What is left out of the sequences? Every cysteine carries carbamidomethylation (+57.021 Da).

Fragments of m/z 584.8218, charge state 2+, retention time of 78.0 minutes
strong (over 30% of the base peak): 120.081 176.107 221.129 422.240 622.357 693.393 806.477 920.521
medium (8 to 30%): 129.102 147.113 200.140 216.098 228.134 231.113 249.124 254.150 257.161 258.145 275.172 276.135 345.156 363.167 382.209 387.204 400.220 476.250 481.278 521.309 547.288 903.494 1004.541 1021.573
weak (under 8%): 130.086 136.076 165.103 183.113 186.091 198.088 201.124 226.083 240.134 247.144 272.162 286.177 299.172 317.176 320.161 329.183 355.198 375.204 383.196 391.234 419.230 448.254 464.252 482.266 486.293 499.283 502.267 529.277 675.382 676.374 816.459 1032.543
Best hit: FTNLATVFQK (near certain, 99%)
Calculated mass: 1167.6288 Da
Precursor mass error: +0.2 ppm
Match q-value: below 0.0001
Measured neutral mass: 1167.629 Da
Fragment ions: 147.113 [y1 +K]; 275.172 [y2 +Q]; 422.240 [y3 +F]; 521.309 [y4 +V]; 622.357 [y5 +T]; 693.393 [y6 +A]; 806.477 [y7 +L]; 920.521 [y8 +N]; 1021.573 [y9 +T]; 249.124 [b2 +FT]; 363.167 [b3 +N]; 476.250 [b4 +L]; 547.288 [b5 +A]; 129.102 [y1-H2O]; 130.086 [y1-NH3]; 257.161 [y2-H2O]; 258.145 [y2-NH3]; 675.382 [y6-H2O]; 903.494 [y8-NH3]; 1004.541 [y9-NH3]; 231.113 [b2-H2O]; 345.156 [b3-H2O]; 529.277 [b5-H2O]; 221.129 [a2]; 448.254 [a4]; 183.113 [int TV-H2O]; 198.088 [int TN-H2O]; 200.140 [int NL-CO]; 201.124 [int TV]; 216.098 [int TN]; 228.134 [int NL]; 247.144 [int VF]; 254.150 [int ATV-H2O]; 272.162 [int ATV]; 276.135 [int FQ]; 286.177 [int LAT]; 299.172 [int NLA]; 329.183 [int TNL]; 375.204 [int VFQ]; 400.220 [int TNLA]; 419.230 [int ATVF]; 120.081 [Imm-F]

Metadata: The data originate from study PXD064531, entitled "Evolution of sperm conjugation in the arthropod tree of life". Sample conditions: organism: Cuerna striata; material: spermatostyles (pooled from several males); extract: SDS-PAGE gel slice, in-gel tryptic digest; fraction: gel slice 4. Proteolysis was carried out with trypsin. Run on Orbitrap Fusion Lumos.